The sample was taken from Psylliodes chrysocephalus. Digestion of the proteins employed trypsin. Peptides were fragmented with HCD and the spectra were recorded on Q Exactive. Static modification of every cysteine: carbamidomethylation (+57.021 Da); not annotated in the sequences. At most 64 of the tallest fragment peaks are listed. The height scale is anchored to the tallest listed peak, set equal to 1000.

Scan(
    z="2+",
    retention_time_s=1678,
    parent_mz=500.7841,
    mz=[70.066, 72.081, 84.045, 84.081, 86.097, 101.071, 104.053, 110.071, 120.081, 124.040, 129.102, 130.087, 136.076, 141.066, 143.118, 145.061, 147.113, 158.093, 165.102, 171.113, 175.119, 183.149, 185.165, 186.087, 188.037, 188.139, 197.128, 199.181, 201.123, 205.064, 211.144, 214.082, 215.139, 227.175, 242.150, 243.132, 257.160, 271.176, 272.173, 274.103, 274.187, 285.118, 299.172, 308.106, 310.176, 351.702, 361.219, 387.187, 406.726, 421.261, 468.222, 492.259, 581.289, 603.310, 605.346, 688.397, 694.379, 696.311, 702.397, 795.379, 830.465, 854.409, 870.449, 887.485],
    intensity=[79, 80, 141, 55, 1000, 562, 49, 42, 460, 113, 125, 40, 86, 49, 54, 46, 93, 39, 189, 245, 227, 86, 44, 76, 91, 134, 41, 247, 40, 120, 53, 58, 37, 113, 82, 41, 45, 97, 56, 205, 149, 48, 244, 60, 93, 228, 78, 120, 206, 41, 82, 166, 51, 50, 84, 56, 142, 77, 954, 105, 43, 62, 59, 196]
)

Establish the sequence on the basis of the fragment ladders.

The precursor, m/z 500.7841 with charge state 2+, has neutral mass 999.554 Da.

y series (read from the C-terminus; start 19.018, water plus a proton):
y1 175.119: +156.101 = R
y2 274.187: +99.068 = V
y3 361.219: +87.032 = S
y4 492.259: +131.040 = M
y5 605.346: +113.087 = L/I
y6 702.397: +97.051 = P
y8 887.485: +185.088 = a gap that could be A + N, or G + Q
What is left from the last y ion to MH+: 113.08 = L/I

Reading the b ions from the N-terminus, with a proton (1.007) as the start:
b2 171.113: +170.106 = a gap that could be A + V, or G + L/I
b3 299.172: +128.059 = Q

The complement of y 887.485 lies 57.03 from b 171.113: G

Answer: the peptide is IGQPIMSVR, with calculated mass 999.554 Da. Note that the steps do not separate L from I.

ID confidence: 99%
Labelled peaks:
175.119  y1
274.187  y2
361.219  y3
492.259  y4
605.346  y5
702.397  y6
351.702  y6^2
887.485  y8
171.113  b2
299.172  b3
158.093  y1-NH3
257.160  y2-NH3
406.726  y7-H2O^2
870.449  y8-NH3
143.118  a2
271.176  a3
183.149  int. PI-CO
186.087  int. GQ
211.144  int. PI
70.066  imm P
72.081  imm V
84.045  imm Q-NH3
86.097  imm L/I
101.071  imm Q
104.053  imm M